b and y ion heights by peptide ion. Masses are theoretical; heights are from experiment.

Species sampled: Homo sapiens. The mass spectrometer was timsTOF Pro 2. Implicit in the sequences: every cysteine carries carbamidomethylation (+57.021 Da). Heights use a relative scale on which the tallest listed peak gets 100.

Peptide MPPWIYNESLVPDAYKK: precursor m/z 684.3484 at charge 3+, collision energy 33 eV
632.33	100.0 y11(2+)
911.97	60.5 y15(2+)
509.31	57.8 y4
960.50	46.9 y16(2+)
721.39	46.3 y6
902.42	44.9 b7
275.21	40.1 y2
933.54	34.7 y8
1118.50	34.7 b9
1330.65	34.7 b11
770.41	29.2 y13(2+)
1020.57	29.2 y9
1231.58	28.6 b10
625.32	23.1 b5
361.20	22.4 y6(2+)
624.34	21.8 y5
820.46	17.0 y7
1031.47	15.0 b8
1149.61	7.5 y10
512.23	6.8 b4

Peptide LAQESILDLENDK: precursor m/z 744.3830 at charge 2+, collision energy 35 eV
733.34	100.0 y6
846.42	64.2 y7
313.19	50.2 b3
505.23	44.8 y4
1046.54	42.8 y9
959.50	40.7 y8
618.31	35.8 y5
870.46	33.7 b8
262.14	27.1 y2
376.18	24.3 y3
642.35	23.5 b6
529.26	22.6 b5
1374.67	22.2 y12
1175.58	18.1 y10
1303.64	15.2 y11
1341.65	14.4 b12
1226.63	11.5 b11
442.23	10.7 b4
755.43	10.7 b7
983.54	5.3 b9

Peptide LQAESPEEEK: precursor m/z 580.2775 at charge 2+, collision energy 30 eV
918.41	100.0 y8
276.16	85.8 y2
534.24	73.7 y4
884.40	64.6 b8
847.37	61.6 y7
631.29	58.6 y5
718.33	55.6 y6
442.23	48.5 b4
242.15	42.4 b2
1013.44	12.1 b9
1046.46	10.1 y9

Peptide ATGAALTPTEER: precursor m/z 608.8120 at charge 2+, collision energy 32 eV
631.30	100.0 y5
301.15	80.7 b4
586.32	80.7 b7
230.11	77.1 b3
304.16	57.8 y2
1044.53	53.0 y10
1145.58	38.5 y11
732.35	37.4 y6
485.27	32.5 b6
987.51	30.1 y9
845.44	28.9 y7
916.47	27.7 y8

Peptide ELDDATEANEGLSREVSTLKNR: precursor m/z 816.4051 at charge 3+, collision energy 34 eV
837.45	100.0 y15(2+)
680.39	71.1 y12(2+)
988.01	68.6 y18(2+)
952.50	57.9 y17(2+)
544.22	56.2 b5
1103.04	56.2 y20(2+)
718.42	53.7 y6
358.16	51.2 b3
551.82	50.4 y9(2+)
744.91	50.4 y13(2+)
1045.53	50.4 y19(2+)
817.49	47.1 y7
751.34	42.1 b14(2+)
473.19	40.5 b4
1088.44	40.5 b10
801.93	38.0 y14(2+)
815.86	35.5 b15(2+)
901.97	29.8 y16(2+)
645.27	19.8 b6
774.32	18.2 b7
845.35	18.2 b8